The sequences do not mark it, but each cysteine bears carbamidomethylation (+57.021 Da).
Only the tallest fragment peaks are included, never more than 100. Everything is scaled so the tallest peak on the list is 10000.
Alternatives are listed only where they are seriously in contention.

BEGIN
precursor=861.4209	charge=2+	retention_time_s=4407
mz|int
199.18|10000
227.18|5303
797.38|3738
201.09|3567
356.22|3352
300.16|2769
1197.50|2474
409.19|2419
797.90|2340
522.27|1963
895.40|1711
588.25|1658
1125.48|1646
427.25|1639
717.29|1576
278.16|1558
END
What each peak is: 278.16 [y2], 409.19 [y3], 522.27 [y4], 895.40 [y7], 1125.48 [y9], 227.18 [b2], 356.22 [b3], 427.25 [b4], 199.18 [a2], 201.09 [internal-EA]
Best hit: LIEAVAETDEELMMK
Est. probability: 0.99
Alternatives: none close
Mods: none
Theoretical neutral mass: 1720.8263 Da
Share of listed intensity explained: 69%
Cleavages seen: 8 of 14
Neutral mass: 1720.827 Da

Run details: The study's record names Streptococcus pneumoniae TIGR4 and Streptococcus pneumoniae D39. Experimental condition: strain: TIGR4; genotype: wild type; material: cell lysate; extract: size-exclusion fractions 4-5, >10 kDa, SDS-PAGE band. Proteins were cut into peptides with trypsin. Instrument used: Q Exactive HF.